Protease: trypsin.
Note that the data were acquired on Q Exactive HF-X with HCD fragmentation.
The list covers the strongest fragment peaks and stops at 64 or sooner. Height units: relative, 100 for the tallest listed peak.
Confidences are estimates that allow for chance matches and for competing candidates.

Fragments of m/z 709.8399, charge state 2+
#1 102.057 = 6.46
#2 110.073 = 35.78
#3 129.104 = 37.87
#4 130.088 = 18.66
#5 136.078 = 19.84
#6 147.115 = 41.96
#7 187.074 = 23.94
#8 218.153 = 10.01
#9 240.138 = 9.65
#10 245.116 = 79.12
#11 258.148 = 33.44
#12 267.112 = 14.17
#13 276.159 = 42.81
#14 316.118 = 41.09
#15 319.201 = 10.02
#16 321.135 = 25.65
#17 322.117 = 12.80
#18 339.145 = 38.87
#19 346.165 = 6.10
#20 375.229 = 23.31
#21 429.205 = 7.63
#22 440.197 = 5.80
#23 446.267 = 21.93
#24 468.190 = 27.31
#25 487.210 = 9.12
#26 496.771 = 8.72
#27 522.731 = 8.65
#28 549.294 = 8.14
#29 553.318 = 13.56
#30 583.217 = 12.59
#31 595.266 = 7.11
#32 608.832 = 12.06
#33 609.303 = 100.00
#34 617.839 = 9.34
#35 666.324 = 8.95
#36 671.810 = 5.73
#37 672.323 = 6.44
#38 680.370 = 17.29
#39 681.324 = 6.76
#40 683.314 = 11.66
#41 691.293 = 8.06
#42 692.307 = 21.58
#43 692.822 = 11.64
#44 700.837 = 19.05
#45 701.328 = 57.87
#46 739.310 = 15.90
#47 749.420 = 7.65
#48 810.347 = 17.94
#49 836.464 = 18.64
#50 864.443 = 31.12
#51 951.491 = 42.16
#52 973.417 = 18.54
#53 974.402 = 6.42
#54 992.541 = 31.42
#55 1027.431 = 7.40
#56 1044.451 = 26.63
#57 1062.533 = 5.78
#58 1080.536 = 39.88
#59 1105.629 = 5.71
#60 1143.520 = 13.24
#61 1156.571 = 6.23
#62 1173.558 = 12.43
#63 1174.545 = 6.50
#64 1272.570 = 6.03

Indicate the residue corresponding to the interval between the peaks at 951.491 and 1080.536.
They sit 129.045 apart, and that matches glutamate (E) (residue mass 129.043).

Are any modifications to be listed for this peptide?
Affirmative: deamidation on N5.

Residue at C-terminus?
K = lysine.

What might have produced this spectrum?
1) SNHEN(deam)GVAYAVEK: almost certain, 99%

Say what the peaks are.
609.303 -> y_11²⁺, 701.328 -> precursor-NH3²⁺, 276.159 -> y_2, 951.491 -> y_9, 147.115 -> y_1, 1080.536 -> y_10, 339.145 -> b_3, 129.104 -> y_1-H2O, 110.073 -> Imm-H, 258.148 -> y_2-H2O, 468.190 -> b_4, 1044.451 -> b_10, 321.135 -> b_3-H2O, 375.229 -> y_3, 446.267 -> y_4, 136.078 -> Imm-Y, 700.837 -> precursor-H2O²⁺, 130.088 -> y_1-NH3, 836.464 -> y_8, 973.417 -> b_9, 810.347 -> b_8, 680.370 -> y_6, 739.310 -> b_7, 267.112 -> internal HE, 1143.520 -> b_11, 322.117 -> b_3-NH3, 583.217 -> b_5, 487.210 -> b_9²⁺, 666.324 -> y_12²⁺, 522.731 -> b_10²⁺, 1027.431 -> b_10-NH3, 102.057 -> Imm-E, 1272.570 -> b_12, 440.197 -> a_4, 1062.533 -> y_10-H2O

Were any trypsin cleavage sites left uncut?
The peptide contains none.

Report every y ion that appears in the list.
y1, y2, y3, y4, y6, y8, y9, y10, y11 and y12.

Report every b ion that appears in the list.
b3, b4, b5, b7, b8, b9, b10, b11 and b12.